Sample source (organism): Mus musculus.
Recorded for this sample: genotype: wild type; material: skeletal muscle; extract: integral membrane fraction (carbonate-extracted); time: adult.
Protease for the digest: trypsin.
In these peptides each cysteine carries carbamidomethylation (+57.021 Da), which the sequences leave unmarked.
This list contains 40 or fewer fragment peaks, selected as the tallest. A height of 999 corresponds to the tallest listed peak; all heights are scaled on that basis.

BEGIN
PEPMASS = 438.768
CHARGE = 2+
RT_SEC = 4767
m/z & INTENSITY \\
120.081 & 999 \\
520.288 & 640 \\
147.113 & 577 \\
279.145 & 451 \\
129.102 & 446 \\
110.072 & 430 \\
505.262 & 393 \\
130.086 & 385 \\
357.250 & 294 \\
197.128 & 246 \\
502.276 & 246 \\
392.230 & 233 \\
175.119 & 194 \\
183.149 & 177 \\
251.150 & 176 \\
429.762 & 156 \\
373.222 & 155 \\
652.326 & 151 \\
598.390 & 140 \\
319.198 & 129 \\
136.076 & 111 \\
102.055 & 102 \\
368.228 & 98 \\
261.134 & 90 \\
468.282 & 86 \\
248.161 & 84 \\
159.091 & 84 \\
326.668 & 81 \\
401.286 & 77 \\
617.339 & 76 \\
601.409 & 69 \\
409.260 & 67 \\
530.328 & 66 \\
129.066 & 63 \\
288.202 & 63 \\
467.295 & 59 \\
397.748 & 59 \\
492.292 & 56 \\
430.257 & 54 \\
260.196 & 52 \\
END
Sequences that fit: {"[+27.9949]-LHLQPIK": "fairly confident, 90%"}
Chemical formula: C41H69N11O10; Share of listed intensity explained: 58%; Cleavages seen: 6 of 6; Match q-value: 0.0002; Measured neutral mass: 875.521 Da
Ions assigned:
m/z 147.113: y1 +K
m/z 260.196: y2 +I
m/z 357.250: y3 +P
m/z 598.390: y5 +LQ
m/z 368.228: y6^2 +H
m/z 279.145: b2 +[+27.9949]-LH
m/z 392.230: b3 +L
m/z 520.288: b4 +Q
m/z 617.339: b5 +P
m/z 129.102: y1-H2O
m/z 130.086: y1-NH3
m/z 467.295: y4-H2O
m/z 468.282: y4-NH3
m/z 261.134: b2-H2O
m/z 502.276: b4-H2O
m/z 251.150: a2
m/z 492.292: a4
m/z 429.762: precursor-H2O^2
m/z 430.257: precursor-NH3^2
m/z 110.072: immonium H